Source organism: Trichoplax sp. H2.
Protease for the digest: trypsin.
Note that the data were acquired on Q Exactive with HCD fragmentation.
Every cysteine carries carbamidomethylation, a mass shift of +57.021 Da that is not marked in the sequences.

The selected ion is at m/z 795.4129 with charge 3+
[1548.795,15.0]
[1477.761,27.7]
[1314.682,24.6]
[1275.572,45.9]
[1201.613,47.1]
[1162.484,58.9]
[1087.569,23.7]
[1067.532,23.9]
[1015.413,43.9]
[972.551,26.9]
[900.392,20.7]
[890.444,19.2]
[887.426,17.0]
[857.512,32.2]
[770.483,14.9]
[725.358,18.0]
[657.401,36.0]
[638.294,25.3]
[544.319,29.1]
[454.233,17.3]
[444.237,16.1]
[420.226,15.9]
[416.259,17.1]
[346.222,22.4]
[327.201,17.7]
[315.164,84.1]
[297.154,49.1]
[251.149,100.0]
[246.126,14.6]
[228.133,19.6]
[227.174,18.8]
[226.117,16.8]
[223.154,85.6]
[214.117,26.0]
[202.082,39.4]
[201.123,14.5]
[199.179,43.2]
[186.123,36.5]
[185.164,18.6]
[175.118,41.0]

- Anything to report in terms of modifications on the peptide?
  No.

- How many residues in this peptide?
  Peptide length = 20 residues.

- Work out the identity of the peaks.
  * 251.149 = b2
* 223.154 = a2
* 1201.613 = y10
* 199.179 = LI-CO internal
* 175.118 = y1
* 657.401 = y5
* 857.512 = y7
* 544.319 = y4
* 1477.761 = y12
* 972.551 = y8
* 1314.682 = y11
* 1067.532 = y18^2+
* 1087.569 = y9
* 346.222 = b3-H2O
* 228.133 = LN internal
* 227.174 = LI internal
* 454.233 = b8^2+
* 416.259 = y3
* 1548.795 = y13
* 770.483 = y6
* 201.123 = SL internal

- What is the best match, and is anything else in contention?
  HLIDDNKAYLNDDSLLQQIR, 99%